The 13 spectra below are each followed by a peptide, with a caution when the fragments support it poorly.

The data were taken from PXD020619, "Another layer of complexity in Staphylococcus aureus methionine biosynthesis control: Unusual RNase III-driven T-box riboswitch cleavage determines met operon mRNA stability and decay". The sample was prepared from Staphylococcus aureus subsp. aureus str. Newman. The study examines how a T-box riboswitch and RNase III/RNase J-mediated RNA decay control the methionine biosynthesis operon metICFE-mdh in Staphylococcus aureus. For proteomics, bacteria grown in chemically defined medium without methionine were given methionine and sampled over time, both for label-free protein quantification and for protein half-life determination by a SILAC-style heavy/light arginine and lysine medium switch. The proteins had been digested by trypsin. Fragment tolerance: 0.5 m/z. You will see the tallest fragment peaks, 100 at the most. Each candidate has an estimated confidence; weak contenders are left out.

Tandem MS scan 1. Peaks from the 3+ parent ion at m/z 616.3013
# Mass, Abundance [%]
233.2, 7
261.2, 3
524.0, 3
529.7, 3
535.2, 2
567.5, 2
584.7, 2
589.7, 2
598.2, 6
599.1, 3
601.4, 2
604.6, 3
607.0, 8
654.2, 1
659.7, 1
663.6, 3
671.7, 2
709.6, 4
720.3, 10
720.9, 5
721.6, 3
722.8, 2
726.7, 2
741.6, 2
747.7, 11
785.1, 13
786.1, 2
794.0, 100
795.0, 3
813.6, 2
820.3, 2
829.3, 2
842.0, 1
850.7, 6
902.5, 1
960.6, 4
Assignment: FLFNNTSEHTMEIAGK[Label:13C(6)15N(2)]
Conf.: moderate
Neutral mass: 1845.882 Da
Interpreted peaks: 233.2 (a2), 261.2 (b2), 663.6 (y12^2), 720.3 (y13^2 or b6-NH3), 785.1 (y14-H2O^2), 794.0 (y14^2), 850.7 (y15^2)

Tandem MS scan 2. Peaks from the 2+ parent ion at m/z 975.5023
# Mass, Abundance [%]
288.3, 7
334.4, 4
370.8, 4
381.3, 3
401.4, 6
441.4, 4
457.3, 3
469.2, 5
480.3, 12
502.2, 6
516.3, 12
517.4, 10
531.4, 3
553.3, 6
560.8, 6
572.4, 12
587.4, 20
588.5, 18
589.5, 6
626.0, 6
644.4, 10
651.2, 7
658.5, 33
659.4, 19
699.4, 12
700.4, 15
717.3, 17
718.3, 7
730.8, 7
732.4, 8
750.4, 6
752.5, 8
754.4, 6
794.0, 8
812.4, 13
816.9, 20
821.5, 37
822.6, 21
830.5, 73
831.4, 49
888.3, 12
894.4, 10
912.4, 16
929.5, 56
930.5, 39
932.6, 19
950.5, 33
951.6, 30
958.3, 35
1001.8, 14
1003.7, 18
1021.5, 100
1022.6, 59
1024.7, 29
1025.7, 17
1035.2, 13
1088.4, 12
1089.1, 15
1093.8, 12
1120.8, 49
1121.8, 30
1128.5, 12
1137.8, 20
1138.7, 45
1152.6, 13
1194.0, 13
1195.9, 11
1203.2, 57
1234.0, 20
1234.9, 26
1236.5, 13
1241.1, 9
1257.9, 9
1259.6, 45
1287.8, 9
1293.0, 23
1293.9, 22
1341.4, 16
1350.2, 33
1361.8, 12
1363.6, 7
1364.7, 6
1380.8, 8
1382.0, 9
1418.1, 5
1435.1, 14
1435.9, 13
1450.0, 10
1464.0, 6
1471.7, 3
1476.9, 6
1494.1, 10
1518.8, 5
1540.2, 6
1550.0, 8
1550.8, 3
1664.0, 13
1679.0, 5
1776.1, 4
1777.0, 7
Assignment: [Delta:H(2)C(2)]-VFDNSQLVAEYAADIIR
Conf.: high
Cleavages seen: 13 of 16
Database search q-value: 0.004
Neutral mass: 1948.990 Da
Order not shown by the fragments: V1-N4
Interpreted peaks: 288.3 (y2), 401.4 (y3), 502.2 (b4), 516.3 (y4), 572.4 (b5-NH3), 587.4 (y5), 658.5 (y6), 659.4 (y6 M+1), 699.4 (b6-H2O), 700.4 (b6-NH3), 717.3 (b6), 718.3 (b6 M+1), 812.4 (b7-H2O), 821.5 (y7), 822.6 (y7 M+1), 830.5 (b7), 831.4 (b7 M+1), 912.4 (b8-NH3), 929.5 (b8), 930.5 (b8 M+1), 932.6 (y8-H2O), 950.5 (y8), 1003.7 (y9-H2O), 1021.5 (y9), 1022.6 (y9 M+1), 1120.8 (y10), 1121.8 (y10 M+1), 1361.8 (y12), 1363.6 (b12), 1364.7 (b12 M+1), 1776.1 (b16)

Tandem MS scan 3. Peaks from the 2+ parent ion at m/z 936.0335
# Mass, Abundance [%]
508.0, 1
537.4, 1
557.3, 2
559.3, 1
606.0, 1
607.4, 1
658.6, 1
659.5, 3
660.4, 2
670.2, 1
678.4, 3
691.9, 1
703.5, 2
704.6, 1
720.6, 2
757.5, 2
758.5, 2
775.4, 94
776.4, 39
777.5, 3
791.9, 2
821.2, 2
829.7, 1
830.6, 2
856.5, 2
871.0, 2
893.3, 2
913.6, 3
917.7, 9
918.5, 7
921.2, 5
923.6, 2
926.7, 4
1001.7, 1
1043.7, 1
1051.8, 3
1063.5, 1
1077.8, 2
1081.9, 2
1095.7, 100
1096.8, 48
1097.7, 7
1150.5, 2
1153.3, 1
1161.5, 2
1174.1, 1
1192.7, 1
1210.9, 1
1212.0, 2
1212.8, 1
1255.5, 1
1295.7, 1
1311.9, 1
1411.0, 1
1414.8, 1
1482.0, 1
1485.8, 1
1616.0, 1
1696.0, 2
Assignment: VREAGFDPAAVVVVATIR as its M+1 isotope
Conf.: very high
Cleavages seen: 3 of 17
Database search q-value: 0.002
Neutral mass: 1870.052 Da (M+1 peak)
Order not shown by the fragments: V1-F6, P8-V11, V12-R18
Interpreted peaks: 660.4 (b6), 757.5 (y7), 758.5 (b7-NH3), 775.4 (b7), 776.4 (b7 M+1), 1095.7 (y11), 1096.8 (y11 M+1)

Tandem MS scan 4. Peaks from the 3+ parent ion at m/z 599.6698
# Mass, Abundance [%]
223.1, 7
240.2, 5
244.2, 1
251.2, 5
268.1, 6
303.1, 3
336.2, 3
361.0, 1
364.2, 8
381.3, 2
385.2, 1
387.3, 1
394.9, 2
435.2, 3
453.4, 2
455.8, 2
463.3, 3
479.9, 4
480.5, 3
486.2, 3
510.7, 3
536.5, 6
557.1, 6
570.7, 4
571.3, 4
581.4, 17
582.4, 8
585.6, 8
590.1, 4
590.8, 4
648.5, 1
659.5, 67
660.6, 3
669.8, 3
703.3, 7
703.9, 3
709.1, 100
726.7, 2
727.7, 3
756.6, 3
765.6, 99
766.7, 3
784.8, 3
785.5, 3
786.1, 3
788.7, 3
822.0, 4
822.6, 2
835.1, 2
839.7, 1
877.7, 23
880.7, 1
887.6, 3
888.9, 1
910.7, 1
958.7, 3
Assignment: [Delta:H(2)C(2)]-QLLVDMIAVQDLEKR
Conf.: moderate
Neutral mass: 1795.988 Da
Interpreted peaks: 381.3 (b3), 479.9 (y8^2), 480.5 (b4), 536.5 (y9^2), 659.5 (y11^2), 709.1 (y12^2), 765.6 (y13^2), 788.7 (y6), 839.7 (b7), 887.6 (y7), 910.7 (b8), 958.7 (y8)

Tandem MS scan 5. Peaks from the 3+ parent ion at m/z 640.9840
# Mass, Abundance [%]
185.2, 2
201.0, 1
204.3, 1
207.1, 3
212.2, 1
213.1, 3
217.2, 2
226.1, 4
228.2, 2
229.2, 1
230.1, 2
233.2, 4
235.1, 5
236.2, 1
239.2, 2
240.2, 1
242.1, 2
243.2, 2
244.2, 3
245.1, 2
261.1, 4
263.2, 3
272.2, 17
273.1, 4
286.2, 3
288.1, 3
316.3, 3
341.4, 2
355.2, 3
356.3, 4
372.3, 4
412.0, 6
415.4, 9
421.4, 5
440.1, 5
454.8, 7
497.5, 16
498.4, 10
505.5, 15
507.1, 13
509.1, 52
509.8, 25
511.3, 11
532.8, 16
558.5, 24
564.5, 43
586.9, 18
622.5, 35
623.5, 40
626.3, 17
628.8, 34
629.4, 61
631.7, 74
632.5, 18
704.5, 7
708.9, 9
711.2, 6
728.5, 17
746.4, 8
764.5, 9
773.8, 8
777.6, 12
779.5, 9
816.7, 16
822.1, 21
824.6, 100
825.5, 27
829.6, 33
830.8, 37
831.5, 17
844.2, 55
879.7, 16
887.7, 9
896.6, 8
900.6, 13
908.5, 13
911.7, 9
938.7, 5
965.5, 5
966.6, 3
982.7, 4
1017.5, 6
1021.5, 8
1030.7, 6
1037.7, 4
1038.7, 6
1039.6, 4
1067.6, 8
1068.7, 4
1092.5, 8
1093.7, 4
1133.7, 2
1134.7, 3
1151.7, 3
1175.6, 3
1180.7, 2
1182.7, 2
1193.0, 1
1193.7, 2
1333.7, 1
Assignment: [Delta:H(2)C(2)]-YADEC[Carbamidomethyl]KDIATVEQKPK
Conf.: moderate
Neutral mass: 1919.930 Da
Interpreted peaks: 233.2 (a2), 244.2 (y2), 261.1 (b2), 372.3 (y3), 415.4 (y7^2), 454.8 (b7^2), 505.5 (b4), 511.3 (b8^2), 564.5 (y10^2), 628.8 (y11^2), 629.4 (y5), 708.9 (y12^2), 728.5 (y6), 764.5 (y13-H2O^2), 773.8 (y13^2), 822.1 (y14-H2O^2), 829.6 (y7), 830.8 (y14^2), 900.6 (y8), 908.5 (b7), 1021.5 (b8), 1092.5 (b9), 1175.6 (b10-H2O), 1193.7 (b10)

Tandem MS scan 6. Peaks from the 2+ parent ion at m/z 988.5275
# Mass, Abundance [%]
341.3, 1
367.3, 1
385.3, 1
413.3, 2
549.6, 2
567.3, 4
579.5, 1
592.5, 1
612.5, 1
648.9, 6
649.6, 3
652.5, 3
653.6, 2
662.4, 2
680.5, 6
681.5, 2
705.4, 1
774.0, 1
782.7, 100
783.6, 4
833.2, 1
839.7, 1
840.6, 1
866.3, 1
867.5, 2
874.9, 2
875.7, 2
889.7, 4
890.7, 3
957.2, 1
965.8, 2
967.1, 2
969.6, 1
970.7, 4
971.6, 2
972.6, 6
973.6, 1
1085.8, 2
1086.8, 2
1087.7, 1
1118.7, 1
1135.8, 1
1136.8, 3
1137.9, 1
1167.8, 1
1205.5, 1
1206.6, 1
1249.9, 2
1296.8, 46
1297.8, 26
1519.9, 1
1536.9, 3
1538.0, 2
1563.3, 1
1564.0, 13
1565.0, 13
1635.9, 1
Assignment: ELGIPGIPNIC[Carbamidomethyl]ESVQIAR[Label:13C(6)15N(4)]
Conf.: high
Cleavages seen: 4 of 17
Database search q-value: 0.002
Neutral mass: 1975.040 Da
Order not shown by the fragments: E1-I4, P5-G6, P8-I10, C11-R18
Interpreted peaks: 567.3 (b6), 648.9 (y11^2), 652.5 (a7), 680.5 (b7), 681.5 (b7 M+1), 782.7 (y14^2), 972.6 (y8), 973.6 (y8 M+1), 1136.8 (a11), 1296.8 (y11), 1297.8 (y11 M+1), 1564.0 (y14), 1565.0 (y14 M+1)

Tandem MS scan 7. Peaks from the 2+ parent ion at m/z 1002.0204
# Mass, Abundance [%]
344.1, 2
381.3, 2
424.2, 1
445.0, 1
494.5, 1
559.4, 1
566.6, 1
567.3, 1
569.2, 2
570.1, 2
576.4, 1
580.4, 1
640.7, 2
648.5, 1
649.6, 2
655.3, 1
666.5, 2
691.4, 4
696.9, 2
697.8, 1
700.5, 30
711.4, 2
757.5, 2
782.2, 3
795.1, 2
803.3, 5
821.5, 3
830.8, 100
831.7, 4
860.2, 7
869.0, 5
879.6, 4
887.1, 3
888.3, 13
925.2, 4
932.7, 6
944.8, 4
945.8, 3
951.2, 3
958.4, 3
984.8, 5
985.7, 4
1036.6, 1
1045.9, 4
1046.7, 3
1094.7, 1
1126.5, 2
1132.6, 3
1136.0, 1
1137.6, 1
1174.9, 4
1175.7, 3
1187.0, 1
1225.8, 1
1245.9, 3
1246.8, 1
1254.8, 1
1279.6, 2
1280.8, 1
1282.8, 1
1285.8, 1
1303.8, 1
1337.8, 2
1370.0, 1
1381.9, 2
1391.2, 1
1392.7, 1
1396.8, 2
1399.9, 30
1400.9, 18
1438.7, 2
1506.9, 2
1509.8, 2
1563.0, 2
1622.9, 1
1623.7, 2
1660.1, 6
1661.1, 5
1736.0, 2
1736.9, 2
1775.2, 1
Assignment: NNDPYPQELEHTALLIK[Label:13C(6)15N(2)]
Conf.: very high
Cleavages seen: 8 of 16
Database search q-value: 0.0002
Neutral mass: 2002.026 Da
Order not shown by the fragments: P6-Q7, E10-L15, I16-K17
Interpreted peaks: 700.5 (y12^2), 782.2 (y13^2), 830.8 (y14^2), 888.3 (y15^2), 932.7 (y8), 958.4 (b8), 1045.9 (y9), 1174.9 (y10), 1175.7 (y10 M+1), 1381.9 (y12-H2O), 1399.9 (y12), 1400.9 (y12 M+1), 1563.0 (y13), 1660.1 (y14), 1661.1 (y14 M+1), 1736.0 (b15), 1736.9 (b15 M+1)

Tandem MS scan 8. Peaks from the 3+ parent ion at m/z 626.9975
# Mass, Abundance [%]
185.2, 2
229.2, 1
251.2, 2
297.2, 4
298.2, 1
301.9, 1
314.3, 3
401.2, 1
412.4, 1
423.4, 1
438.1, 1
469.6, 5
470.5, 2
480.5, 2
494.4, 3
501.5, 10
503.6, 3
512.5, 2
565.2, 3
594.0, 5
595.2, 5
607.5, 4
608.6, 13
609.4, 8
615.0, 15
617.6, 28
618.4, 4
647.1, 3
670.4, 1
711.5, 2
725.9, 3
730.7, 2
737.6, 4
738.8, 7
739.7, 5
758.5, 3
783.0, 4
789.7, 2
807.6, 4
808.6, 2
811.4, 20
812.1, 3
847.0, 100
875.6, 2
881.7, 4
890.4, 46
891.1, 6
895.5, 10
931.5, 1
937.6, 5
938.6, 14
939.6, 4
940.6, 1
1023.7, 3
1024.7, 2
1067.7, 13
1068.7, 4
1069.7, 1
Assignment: VSAGNFEEVAIDNEK[Label:13C(6)15N(2)]LK[Label:13C(6)15N(2)]
Conf.: high
Cleavages seen: 5 of 16
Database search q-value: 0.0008
Neutral mass: 1877.971 Da
Order not shown by the fragments: F6-K17
Interpreted peaks: 297.2 (b4-H2O), 725.9 (y12^2), 783.0 (y13^2), 811.4 (y14^2), 847.0 (y15^2), 890.4 (y16^2)

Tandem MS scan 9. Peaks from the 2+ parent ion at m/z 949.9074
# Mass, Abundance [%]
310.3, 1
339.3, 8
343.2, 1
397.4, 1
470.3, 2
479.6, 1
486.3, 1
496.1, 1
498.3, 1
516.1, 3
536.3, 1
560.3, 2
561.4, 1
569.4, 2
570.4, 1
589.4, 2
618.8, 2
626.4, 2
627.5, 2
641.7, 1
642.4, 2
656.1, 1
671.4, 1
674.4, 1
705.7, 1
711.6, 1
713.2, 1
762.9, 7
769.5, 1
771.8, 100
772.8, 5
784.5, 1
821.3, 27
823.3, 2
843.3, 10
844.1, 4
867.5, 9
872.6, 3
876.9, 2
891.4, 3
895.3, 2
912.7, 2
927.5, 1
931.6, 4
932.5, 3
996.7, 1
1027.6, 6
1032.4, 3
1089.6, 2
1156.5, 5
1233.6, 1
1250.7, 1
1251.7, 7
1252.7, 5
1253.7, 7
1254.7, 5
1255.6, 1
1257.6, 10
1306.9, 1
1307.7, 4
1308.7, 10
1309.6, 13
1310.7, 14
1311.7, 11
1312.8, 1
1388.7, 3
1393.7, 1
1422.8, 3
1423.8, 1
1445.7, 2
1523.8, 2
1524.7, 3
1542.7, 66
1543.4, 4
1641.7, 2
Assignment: no confident match
Neutral mass: 1897.800 Da

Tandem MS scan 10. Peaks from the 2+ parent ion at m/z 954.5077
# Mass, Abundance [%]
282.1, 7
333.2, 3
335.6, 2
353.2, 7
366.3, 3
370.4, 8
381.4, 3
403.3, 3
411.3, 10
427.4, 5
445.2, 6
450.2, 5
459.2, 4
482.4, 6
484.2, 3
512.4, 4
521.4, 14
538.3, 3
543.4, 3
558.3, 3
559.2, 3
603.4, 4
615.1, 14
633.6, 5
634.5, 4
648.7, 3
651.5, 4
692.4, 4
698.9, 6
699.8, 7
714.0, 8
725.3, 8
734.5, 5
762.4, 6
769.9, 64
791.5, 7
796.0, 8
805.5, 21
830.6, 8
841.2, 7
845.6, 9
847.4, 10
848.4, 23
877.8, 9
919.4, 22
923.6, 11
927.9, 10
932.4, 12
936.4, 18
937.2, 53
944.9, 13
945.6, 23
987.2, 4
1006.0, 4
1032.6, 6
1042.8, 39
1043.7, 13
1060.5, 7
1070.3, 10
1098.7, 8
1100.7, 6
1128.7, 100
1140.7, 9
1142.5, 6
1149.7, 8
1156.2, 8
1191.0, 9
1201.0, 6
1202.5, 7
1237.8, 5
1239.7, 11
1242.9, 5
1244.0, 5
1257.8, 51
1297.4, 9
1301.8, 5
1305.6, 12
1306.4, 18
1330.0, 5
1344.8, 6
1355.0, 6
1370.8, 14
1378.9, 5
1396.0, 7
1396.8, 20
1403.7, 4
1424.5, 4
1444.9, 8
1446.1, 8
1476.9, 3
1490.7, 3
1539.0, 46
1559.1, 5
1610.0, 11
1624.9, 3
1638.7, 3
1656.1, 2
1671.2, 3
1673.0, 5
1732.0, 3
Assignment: [Carbamidomethyl]-QIAPAIEPSNGVDIIDAK
Conf.: low
Neutral mass: 1907.001 Da
Interpreted peaks: 333.2 (y3), 353.2 (b3-NH3), 370.4 (b3), 521.4 (b5-NH3), 538.3 (b5), 633.6 (b6-H2O), 651.5 (b6), 769.9 (y15^2), 805.5 (y16^2), 830.6 (y8), 877.8 (b8), 945.6 (prec-H2O^2), 1128.7 (y11), 1239.7 (y12-H2O), 1257.8 (y12), 1370.8 (y13), 1444.9 (b14-H2O), 1446.1 (b14-H2O M+1), 1539.0 (y15), 1610.0 (y16), 1673.0 (b16-H2O)

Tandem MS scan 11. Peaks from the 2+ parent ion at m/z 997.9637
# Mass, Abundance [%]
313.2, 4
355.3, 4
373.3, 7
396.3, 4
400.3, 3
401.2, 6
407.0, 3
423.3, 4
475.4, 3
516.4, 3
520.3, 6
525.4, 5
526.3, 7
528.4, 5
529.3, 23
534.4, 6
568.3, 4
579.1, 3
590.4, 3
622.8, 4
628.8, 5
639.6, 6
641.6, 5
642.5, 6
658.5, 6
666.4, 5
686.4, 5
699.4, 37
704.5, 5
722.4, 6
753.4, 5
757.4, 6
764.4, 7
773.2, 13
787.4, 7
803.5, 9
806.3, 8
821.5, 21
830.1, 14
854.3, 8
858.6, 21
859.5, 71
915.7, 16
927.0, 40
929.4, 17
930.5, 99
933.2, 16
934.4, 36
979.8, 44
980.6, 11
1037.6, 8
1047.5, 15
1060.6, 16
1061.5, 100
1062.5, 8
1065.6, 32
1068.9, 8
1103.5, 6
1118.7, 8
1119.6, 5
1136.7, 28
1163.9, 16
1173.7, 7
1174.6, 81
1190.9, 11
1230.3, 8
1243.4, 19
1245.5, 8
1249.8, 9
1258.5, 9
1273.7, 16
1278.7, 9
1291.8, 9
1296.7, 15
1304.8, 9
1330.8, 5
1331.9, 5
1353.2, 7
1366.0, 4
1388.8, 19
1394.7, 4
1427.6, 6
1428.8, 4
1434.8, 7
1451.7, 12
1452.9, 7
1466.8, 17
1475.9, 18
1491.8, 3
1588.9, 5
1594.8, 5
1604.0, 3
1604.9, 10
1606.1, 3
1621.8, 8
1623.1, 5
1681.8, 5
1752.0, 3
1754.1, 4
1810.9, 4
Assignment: YDQLSDVLMAC[Carbamidomethyl]GIQSER[Label:13C(6)15N(4)]
Conf.: very high
Cleavages seen: 14 of 16
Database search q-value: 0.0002
Neutral mass: 1993.913 Da
Order not shown by the fragments: Y1-Q3
Interpreted peaks: 401.2 (y3), 520.3 (b4), 529.3 (y4), 590.4 (b5-NH3), 642.5 (y5), 699.4 (y6), 704.5 (b6-H2O), 722.4 (b6), 803.5 (b7-H2O), 821.5 (b7), 859.5 (y7), 930.5 (y8), 934.4 (b8), 1037.6 (a9), 1047.5 (b9-H2O), 1061.5 (y9), 1062.5 (y9 M+1), 1065.6 (b9), 1118.7 (b10-H2O), 1136.7 (b10), 1174.6 (y10), 1273.7 (y11), 1278.7 (b11-H2O), 1296.7 (b11), 1388.8 (y12), 1466.8 (b13), 1475.9 (y13), 1588.9 (y14), 1594.8 (b14), 1681.8 (b15), 1810.9 (b16)

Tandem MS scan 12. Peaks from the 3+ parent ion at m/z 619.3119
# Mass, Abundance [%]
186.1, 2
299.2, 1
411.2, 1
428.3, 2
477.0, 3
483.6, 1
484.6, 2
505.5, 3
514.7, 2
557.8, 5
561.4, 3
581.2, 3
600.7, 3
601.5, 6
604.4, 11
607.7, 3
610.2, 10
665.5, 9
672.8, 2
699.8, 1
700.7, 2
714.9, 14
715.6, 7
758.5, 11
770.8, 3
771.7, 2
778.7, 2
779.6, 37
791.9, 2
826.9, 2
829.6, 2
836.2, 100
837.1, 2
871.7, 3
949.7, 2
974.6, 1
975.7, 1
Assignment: QGIETIEGFQQMFVTK
Conf.: moderate
Neutral mass: 1854.914 Da
Interpreted peaks: 299.2 (b3), 514.7 (y8^2), 714.9 (y12^2), 779.6 (y13^2), 826.9 (y14-H2O^2), 836.2 (y14^2)

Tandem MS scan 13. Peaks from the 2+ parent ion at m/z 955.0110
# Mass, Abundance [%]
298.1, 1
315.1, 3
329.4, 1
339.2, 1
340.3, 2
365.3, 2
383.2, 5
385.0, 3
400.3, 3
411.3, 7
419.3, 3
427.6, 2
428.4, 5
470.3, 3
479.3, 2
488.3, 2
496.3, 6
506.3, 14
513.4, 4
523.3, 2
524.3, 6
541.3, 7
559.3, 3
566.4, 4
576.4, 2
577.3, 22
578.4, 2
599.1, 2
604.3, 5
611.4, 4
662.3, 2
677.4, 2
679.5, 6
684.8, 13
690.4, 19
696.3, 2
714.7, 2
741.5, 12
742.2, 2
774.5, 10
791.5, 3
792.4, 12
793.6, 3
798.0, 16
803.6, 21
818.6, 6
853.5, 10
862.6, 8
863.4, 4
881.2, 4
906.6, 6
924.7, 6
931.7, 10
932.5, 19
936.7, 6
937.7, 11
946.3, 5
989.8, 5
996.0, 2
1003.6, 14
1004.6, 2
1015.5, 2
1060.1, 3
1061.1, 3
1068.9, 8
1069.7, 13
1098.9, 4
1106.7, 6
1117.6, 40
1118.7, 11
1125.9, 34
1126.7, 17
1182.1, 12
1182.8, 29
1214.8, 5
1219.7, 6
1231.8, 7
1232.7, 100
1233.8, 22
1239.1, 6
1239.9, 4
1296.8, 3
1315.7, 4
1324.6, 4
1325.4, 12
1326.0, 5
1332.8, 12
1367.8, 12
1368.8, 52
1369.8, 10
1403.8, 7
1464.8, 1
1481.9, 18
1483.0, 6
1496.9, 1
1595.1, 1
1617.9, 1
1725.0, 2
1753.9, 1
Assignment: ANELLK[Label:13C(6)15N(2)]DNAELIASFSR[Label:13C(6)15N(4)]
Conf.: very high
Cleavages seen: 14 of 16
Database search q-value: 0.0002
Neutral mass: 1908.007 Da
Order not shown by the fragments: A1-N2, F15-S16
Interpreted peaks: 315.1 (b3), 400.3 (a4), 411.3 (b4-NH3), 419.3 (y3), 428.4 (b4), 488.3 (y4-H2O), 506.3 (y4), 513.4 (a5), 523.3 (b5-H2O), 524.3 (b5-NH3), 541.3 (b5), 577.3 (y5), 578.4 (y5 M+1), 677.4 (b6), 684.8 (y12^2), 690.4 (y6), 741.5 (y13^2), 774.5 (b7-H2O), 792.4 (b7), 793.6 (b7 M+1), 798.0 (y14^2), 803.6 (y7), 853.5 (y15-H2O^2), 862.6 (y15^2), 906.6 (b8), 932.5 (y8), 1003.6 (y9), 1004.6 (y9 M+1), 1106.7 (b10), 1117.6 (y10), 1118.7 (y10 M+1), 1214.8 (y11-H2O), 1219.7 (b11), 1232.7 (y11), 1233.8 (y11 M+1), 1315.7 (b12-NH3), 1332.8 (b12), 1368.8 (y12), 1369.8 (y12 M+1), 1403.8 (b13), 1464.8 (y13-NH3), 1481.9 (y13), 1483.0 (y13 M+1), 1725.0 (b16)